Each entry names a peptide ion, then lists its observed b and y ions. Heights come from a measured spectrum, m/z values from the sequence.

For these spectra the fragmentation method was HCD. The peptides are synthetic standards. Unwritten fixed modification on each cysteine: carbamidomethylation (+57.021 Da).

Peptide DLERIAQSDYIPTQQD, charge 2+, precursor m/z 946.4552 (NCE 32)
134.045,2 [y1]
262.103,14 [y2]
390.162,11 [y3]
491.210,6 [y4]
514.262,3 [b4]
514.754,2 [b9++]
588.262,92 [y5]
627.346,3 [b5]
698.383,4 [b6]
701.346,5 [y6]
826.442,5 [b7]
913.474,4 [b8]
1028.501,33 [b9]
1191.564,41 [b10]
1304.648,100 [b11]
1502.749,4 [b13]
1630.807,7 [b14]

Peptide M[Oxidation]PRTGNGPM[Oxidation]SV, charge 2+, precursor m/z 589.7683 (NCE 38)
118.086,7 [y1]
205.118,19 [y2]
245.095,12 [b2]
337.158,8 [b6++]
352.154,2 [y3]
365.669,26 [b7++]
401.197,6 [b3]
414.195,18 [b8++]
449.206,6 [y4]
487.713,2 [b9++]
502.244,2 [b4]
506.228,2 [y5]
559.266,5 [b5]
673.309,23 [b6]
730.330,100 [b7]
827.383,3 [b8]
974.418,5 [b9]

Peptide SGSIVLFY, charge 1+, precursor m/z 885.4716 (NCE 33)
145.061,4 [b2]
182.081,5 [y1]
232.093,41 [b3]
329.150,44 [y2]
345.177,100 [b4]
442.234,5 [y3]
444.245,98 [b5]
557.329,21 [b6]
704.398,4 [b7]